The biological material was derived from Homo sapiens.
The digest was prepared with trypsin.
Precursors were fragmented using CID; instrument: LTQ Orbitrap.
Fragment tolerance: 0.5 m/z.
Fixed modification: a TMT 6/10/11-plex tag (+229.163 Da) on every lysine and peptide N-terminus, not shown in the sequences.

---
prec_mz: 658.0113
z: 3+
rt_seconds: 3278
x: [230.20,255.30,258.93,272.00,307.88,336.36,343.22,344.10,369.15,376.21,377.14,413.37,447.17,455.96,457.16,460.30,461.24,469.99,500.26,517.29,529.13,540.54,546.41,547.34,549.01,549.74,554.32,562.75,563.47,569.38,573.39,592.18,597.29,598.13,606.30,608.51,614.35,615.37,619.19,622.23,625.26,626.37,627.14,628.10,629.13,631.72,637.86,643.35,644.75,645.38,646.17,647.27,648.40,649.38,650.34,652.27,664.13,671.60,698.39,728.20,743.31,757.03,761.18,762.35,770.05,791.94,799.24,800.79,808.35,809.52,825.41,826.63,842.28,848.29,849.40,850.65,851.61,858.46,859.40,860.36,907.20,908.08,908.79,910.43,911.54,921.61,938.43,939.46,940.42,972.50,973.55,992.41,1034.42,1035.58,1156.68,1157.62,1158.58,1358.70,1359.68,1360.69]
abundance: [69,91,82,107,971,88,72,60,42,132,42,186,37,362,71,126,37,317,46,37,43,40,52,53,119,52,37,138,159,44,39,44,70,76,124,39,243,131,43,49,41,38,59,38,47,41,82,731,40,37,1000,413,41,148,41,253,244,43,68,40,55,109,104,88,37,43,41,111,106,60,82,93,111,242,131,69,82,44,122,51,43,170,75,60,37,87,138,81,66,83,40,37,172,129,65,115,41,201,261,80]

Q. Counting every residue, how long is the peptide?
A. The peptide is 15 residues long.

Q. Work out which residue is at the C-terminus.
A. Arginine (R)

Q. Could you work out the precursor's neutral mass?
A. Evaluating 3 × (m/z − 1.00728) gives 1971.012 Da.

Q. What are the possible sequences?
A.
* RLDGPGIWSDWSTPR [firm]

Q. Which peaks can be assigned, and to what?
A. y2 272.00, b3^2 307.88, b4^2 336.36, b6^2 413.37, y4 460.30, y4 13C 461.24, b7^2 469.99, b8^2 562.75, b9^2 606.30, b3 614.35, a4 643.35, y5 646.17, y5 13C 647.27, precursor-H2O^3 652.27, b10^2 664.13, y6-H2O 743.31, b11^2 757.03, y6 761.18, b12^2 800.79, b6-NH3 808.35, b6-NH3 13C 809.52, b6 825.41, y7 848.29, y7 13C 849.40, b7 938.43, b7 13C 939.46, y8 1034.42, y8 13C 1035.58, y12 1358.70

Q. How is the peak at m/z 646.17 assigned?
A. The identity of the m/z 646.17 peak is y5: the last 5 residues (WSTPR), charge 1+.

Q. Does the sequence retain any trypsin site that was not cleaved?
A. Yes: after R1 (1 in all).

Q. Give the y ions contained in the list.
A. y2, y4, y5, y6, y7, y8 and y12.